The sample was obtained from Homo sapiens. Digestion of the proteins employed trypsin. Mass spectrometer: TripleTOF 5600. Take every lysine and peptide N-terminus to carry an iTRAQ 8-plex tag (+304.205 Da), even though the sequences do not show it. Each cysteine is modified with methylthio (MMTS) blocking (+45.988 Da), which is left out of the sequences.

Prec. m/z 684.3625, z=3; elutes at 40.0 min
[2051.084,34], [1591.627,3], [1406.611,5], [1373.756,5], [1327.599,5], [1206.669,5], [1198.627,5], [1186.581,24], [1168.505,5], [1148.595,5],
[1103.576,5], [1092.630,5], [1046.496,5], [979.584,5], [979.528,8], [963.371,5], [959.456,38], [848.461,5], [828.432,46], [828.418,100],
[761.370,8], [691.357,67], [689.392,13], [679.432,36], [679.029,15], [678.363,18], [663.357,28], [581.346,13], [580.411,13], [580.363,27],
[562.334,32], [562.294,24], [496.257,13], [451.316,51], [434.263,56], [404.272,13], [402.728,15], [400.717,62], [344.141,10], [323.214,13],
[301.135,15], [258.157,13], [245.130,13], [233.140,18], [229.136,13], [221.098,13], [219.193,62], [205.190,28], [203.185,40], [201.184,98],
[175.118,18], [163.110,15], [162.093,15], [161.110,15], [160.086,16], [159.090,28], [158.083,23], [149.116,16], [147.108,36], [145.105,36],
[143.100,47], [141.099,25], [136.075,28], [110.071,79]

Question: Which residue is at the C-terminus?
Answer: K, lysine.

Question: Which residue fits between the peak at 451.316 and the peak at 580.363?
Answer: They sit 129.047 apart, and that matches glutamate (E) (residue mass 129.043).

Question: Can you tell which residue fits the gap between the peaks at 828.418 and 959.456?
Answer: Subtraction gives 131.038, which matches the residue mass of methionine (M) (131.040).

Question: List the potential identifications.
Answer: EQEHMINWVEK [very high, 99%]

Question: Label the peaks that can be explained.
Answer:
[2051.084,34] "prec", [1591.627,3] "n/a", [1406.611,5] "n/a", [1373.756,5] "n/a", [1327.599,5] "n/a", [1206.669,5] "y7-NH3", [1198.627,5] "n/a", [1186.581,24] "b7", [1168.505,5] "n/a", [1148.595,5] "n/a",
[1103.576,5] "n/a", [1092.630,5] "y6", [1046.496,5] "n/a", [979.584,5] "n/a", [979.528,8] "n/a", [963.371,5] "n/a", [959.456,38] "b5", [848.461,5] "n/a", [828.432,46] "n/a", [828.418,100] "b4",
[761.370,8] "n/a", [691.357,67] "b3", [689.392,13] "n/a", [679.432,36] "y3", [679.029,15] "n/a", [678.363,18] "prec-H2O(3+)", [663.357,28] "a3", [581.346,13] "n/a", [580.411,13] "n/a", [580.363,27] "y2",
[562.334,32] "n/a", [562.294,24] "n/a", [496.257,13] "n/a", [451.316,51] "y1", [434.263,56] "b1", [404.272,13] "n/a", [402.728,15] "n/a", [400.717,62] "n/a", [344.141,10] "n/a", [323.214,13] "n/a",
[301.135,15] "n/a", [258.157,13] "n/a", [245.130,13] "n/a", [233.140,18] "n/a", [229.136,13] "n/a", [221.098,13] "n/a", [219.193,62] "n/a", [205.190,28] "n/a", [203.185,40] "n/a", [201.184,98] "n/a",
[175.118,18] "n/a", [163.110,15] "n/a", [162.093,15] "n/a", [161.110,15] "n/a", [160.086,16] "n/a", [159.090,28] "W immonium", [158.083,23] "n/a", [149.116,16] "n/a", [147.108,36] "n/a", [145.105,36] "n/a",
[143.100,47] "n/a", [141.099,25] "n/a", [136.075,28] "n/a", [110.071,79] "H immonium"